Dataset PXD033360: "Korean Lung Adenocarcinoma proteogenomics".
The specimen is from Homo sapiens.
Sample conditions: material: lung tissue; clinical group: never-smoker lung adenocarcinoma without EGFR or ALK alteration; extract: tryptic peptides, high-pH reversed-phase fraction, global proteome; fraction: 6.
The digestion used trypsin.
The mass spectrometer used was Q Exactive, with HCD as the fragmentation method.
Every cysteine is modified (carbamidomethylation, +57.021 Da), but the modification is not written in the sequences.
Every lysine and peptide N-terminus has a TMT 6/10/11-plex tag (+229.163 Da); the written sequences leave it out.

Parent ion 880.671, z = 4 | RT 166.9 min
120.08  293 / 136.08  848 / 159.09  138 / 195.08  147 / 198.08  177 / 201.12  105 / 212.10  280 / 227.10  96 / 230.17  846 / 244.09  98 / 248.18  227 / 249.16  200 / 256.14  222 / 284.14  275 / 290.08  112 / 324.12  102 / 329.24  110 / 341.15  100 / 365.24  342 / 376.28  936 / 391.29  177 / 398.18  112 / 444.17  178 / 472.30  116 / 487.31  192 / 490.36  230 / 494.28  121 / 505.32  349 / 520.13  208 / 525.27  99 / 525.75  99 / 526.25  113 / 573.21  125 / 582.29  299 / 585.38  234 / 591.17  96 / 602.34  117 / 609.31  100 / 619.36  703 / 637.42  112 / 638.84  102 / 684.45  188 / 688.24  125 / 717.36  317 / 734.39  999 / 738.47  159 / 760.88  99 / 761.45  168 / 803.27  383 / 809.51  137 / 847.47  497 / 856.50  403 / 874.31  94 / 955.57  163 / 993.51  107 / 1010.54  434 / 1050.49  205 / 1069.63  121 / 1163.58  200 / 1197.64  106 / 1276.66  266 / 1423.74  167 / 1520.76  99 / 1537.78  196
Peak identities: 376.28 y1 +K, 505.32 y2 +E, 619.36 y3 +N, 734.39 y4 +D, 847.47 y5 +L, 1010.54 y6 +Y, 1050.49 b7, 1163.58 b8 +I, 1276.66 b9 +L, 1423.74 b10 +F, 1537.78 b11 +N, 487.31 y2-H2O, 602.34 y3-NH3, 717.36 y4-NH3, 993.51 y6-NH3, 1520.76 b11-NH3, 212.10 NP internal, 227.10 PE internal, 244.09 NE internal, 256.14 PW-CO internal, 284.14 PW internal, 290.08 CE internal, 398.18 NPW internal, 444.17 PWC internal, 520.13 CEDD internal, 573.21 PWCE internal, 688.24 PWCED internal, 803.27 PWCEDD internal, 120.08 imm F, 136.08 imm Y, 159.09 imm W, 230.17 cleaved tag
Assignment: NPETDTYILFNPWCEDDAVYLDNEK
How sure: 90%
Theoretical neutral mass: 3518.6594 Da
Bonds covered: 11 of 24